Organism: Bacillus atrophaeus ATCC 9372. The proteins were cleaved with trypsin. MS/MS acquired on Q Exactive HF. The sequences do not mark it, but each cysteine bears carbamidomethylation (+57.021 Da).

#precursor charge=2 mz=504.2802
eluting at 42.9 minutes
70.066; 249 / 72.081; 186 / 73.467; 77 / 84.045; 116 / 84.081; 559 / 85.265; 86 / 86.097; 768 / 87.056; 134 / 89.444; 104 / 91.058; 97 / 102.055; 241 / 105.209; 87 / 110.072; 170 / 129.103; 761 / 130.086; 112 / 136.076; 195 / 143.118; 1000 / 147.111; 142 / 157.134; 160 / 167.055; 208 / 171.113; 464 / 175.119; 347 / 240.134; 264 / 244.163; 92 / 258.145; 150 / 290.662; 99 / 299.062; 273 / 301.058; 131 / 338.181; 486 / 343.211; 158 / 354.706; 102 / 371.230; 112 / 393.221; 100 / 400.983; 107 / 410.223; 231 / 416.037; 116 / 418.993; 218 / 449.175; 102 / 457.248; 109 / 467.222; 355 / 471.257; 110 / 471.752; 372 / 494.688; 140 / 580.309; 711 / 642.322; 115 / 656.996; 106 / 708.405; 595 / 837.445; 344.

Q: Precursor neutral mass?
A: A neutral mass of 1006.546 Da follows from (m/z − 1.00728) × 2.

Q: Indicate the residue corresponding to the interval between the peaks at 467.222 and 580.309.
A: A gap of 113.087 fits leucine or isoleucine (L/I), residue mass 113.084.

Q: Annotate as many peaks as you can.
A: 175.12 y1 +R; 338.18 y2 +Y; 467.22 y3 +E; 580.31 y4 +L; 290.66 y4^2; 708.41 y5 +K; 354.71 y5^2; 837.45 y6 +E; 171.11 b2 +GL; 410.22 y6-H2O^2; 143.12 a2; 240.13 int(EK-H2O); 258.15 int(EK); 371.23 int(LEK); 84.05 immonium E-H2O; 84.08 immonium K-NH3; 86.10 immonium L/I; 102.06 immonium E; 136.08 immonium Y

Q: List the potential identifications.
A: {"GLEKLEYR": "99%"}

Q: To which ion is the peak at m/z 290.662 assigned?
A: That's y4^2 at m/z 290.662, in other words the last 4 residues (LEYR), charge 2+.

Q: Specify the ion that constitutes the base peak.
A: m/z 143.118 represents a2, namely the first 2 residues (GL), charge 1+, minus CO.

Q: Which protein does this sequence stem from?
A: Glutamine--fructose-6-phosphate aminotransferase [isomerizing] (glmS, A0ABM5M438), residues 20 to 27.